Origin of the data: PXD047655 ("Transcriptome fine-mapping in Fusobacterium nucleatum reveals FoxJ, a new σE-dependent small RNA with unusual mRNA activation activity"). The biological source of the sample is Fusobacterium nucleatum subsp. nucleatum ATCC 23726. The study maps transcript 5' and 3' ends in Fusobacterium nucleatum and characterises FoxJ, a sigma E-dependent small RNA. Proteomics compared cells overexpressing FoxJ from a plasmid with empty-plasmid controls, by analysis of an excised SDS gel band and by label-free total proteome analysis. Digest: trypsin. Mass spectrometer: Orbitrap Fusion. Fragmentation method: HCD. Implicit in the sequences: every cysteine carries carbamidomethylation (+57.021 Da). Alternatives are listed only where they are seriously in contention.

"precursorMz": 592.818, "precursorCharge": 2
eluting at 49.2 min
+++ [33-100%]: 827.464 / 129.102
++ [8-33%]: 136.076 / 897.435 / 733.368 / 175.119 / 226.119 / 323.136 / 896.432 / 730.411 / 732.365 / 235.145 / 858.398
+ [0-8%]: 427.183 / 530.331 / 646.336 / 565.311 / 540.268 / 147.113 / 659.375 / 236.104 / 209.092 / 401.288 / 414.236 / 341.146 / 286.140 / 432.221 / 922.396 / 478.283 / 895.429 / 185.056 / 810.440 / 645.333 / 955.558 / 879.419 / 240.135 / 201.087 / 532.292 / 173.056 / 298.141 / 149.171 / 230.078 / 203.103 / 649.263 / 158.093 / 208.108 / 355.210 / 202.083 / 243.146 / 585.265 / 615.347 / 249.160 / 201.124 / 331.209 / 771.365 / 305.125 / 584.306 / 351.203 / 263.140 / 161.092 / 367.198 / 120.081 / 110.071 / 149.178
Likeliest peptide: DNKPAEEIIR 0.99
Calculated mass: 1183.6197 Da
Cleavages seen: 8 of 9
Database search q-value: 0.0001
Protein: site-specific DNA-methyltransferase (adenine-specific) (HMPREF0397_1331, D5RDP6)
Residues: 1070-1079
Organism: Fusobacterium nucleatum
Precursor neutral mass: 1183.621 Da
Fragment matches: 175.12 is y1 | 401.29 is y3 | 530.33 is y4 | 659.38 is y5 | 730.41 is y6 | 827.46 is y7 | 414.24 is y7++ | 955.56 is y8 | 478.28 is y8++ | 230.08 is b2 | 897.44 is b8 | 158.09 is y1-NH3 | 810.44 is y7-NH3 | 341.15 is b3-NH3 | 879.42 is b8-H2O | 202.08 is a2 | 584.31 is prec-NH3++ | 201.09 is int AE | 243.15 is int NK | 298.14 is int PAE | 427.18 is int PAEE | 540.27 is int PAEEI